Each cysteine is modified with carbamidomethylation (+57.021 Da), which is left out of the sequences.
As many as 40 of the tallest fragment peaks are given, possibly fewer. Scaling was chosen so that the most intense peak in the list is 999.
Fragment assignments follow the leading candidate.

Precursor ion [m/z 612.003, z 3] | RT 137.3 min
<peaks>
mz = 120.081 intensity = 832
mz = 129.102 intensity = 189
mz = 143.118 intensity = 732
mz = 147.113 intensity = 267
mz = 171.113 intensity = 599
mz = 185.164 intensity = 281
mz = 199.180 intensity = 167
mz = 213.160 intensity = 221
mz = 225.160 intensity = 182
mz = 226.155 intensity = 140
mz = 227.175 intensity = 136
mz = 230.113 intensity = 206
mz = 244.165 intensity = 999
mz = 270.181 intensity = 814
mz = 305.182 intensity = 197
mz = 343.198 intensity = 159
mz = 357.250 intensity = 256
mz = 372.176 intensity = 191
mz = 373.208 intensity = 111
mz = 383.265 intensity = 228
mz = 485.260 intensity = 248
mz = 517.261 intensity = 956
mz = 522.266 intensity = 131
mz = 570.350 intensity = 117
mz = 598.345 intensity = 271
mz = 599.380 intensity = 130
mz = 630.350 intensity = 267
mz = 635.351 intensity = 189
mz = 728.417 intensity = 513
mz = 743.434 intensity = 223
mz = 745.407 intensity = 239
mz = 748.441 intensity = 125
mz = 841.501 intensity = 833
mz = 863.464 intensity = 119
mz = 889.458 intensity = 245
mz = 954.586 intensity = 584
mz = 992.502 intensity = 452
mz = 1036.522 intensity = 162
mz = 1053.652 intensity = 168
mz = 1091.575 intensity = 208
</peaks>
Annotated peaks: 147.113 (y1), 745.407 (y6), 373.208 (y6²⁺), 889.458 (y8), 1036.522 (y9), 230.113 (b2), 343.198 (b3), 129.102 (y1-H2O), 120.081 (immonium F)
Sequences that fit:
- TQLVSVGIFGSPWMALK - 90%
Modifications: none; Molecular formula: C86H136N20O22S; Calculated mass: 1832.9859 Da; Organism: Mus musculus; Stretches of unproven order: T1-Q2, V4-I8, G10-S11, P12-L16
Looks chimeric with: GIVLLEELLPK (2+), giving 171.113 (b2), 244.165 (y2), 270.181 (b3), 357.250 (y3), 383.265 (b4), 599.380 (y5), 728.417 (y6), 841.501 (y7), 954.586 (y8), 1053.652 (y9)

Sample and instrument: The specimen is from Mus musculus. Recorded for this sample: genotype: wild type; material: bladder; extract: integral membrane fraction (carbonate-extracted); time: adult. The digestion used trypsin.